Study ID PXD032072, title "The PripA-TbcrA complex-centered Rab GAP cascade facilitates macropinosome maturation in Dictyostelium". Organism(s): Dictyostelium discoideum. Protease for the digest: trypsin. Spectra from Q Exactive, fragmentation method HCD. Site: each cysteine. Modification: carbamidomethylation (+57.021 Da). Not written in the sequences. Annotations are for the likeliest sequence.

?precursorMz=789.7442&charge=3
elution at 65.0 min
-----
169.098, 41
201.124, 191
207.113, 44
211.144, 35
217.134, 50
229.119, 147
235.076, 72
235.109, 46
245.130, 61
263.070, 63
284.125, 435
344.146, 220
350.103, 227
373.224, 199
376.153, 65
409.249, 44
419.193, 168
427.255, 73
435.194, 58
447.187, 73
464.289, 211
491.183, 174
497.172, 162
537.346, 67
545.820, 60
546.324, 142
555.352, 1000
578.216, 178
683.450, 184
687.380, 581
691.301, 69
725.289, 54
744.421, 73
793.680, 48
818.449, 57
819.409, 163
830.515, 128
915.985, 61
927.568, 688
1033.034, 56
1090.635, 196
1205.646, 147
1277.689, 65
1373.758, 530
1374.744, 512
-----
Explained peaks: 555.352 = y5 | 683.450 = y6 +K | 830.515 = y7 +F | 927.568 = y8 +P | 464.289 = y8^2 | 1090.635 = y9 +Y | 545.820 = y9^2 | 1205.646 = y10 +D | 1373.758 = y12 +PA | 687.380 = y12^2 | 537.346 = y5-H2O | 169.098 = int PA | 201.124 = int DI-CO | 207.113 = int FS-CO | 211.144 = int IP | 217.134 = int PF-CO | 229.119 = int DI | 235.076 = int SM(ox) | 235.109 = int FS | 245.130 = int PF | 263.070 = int M(ox)D | 284.125 = int PAD | 344.146 = int DID | 350.103 = int SM(ox)D | 373.224 = int PFK | 376.153 = int M(ox)DI | 409.249 = int PPTL | 447.187 = int PADY | 491.183 = int M(ox)DID | 497.172 = int FSM(ox)D
Hits:
1. GVFSM(ox)DIDIPADYPFKPPTLK (prob. 0.90)
Modifications: oxidation on M5
Chemical formula: C111H167N23O32S
Monoisotopic mass: 2366.1868 Da
Precursor error: +10.1 ppm
Share of listed intensity explained: 78%
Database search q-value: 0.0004
Neutral mass: 2366.211 Da